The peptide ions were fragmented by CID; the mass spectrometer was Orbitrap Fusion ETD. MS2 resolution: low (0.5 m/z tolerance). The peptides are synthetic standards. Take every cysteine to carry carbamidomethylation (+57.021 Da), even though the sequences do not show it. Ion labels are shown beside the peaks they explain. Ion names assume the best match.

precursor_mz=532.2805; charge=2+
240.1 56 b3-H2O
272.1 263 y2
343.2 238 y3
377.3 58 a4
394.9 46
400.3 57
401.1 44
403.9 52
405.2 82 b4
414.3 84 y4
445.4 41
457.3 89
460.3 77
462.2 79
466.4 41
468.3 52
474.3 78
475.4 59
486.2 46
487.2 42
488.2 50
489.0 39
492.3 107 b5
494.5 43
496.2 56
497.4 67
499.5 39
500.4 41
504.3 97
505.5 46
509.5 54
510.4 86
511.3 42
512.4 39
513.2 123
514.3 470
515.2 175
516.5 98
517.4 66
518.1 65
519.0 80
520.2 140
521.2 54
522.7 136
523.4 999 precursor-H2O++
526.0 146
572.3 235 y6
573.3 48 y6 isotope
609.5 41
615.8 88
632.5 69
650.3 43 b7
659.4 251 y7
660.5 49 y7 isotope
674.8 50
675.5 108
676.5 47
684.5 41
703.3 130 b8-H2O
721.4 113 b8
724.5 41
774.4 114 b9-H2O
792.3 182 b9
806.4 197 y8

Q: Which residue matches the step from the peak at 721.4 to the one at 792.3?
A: The spacing of 70.9 matches alanine (A), whose residue mass is 71.0.

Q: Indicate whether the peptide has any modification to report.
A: No modification to report.

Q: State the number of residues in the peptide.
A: Number of residues: 11.

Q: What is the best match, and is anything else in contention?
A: GSIFSGTAAPR
Confidence: 0.99

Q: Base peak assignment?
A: The ion at m/z 523.4 is precursor-H2O++, corresponding to the whole peptide after loss of water.

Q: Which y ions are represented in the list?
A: y2, y3, y4, y6, y7 and y8.

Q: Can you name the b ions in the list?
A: b4, b5, b7, b8 and b9.

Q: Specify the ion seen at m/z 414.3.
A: That peak, m/z 414.3, is y4: the last 4 residues (AAPR), charge 1+.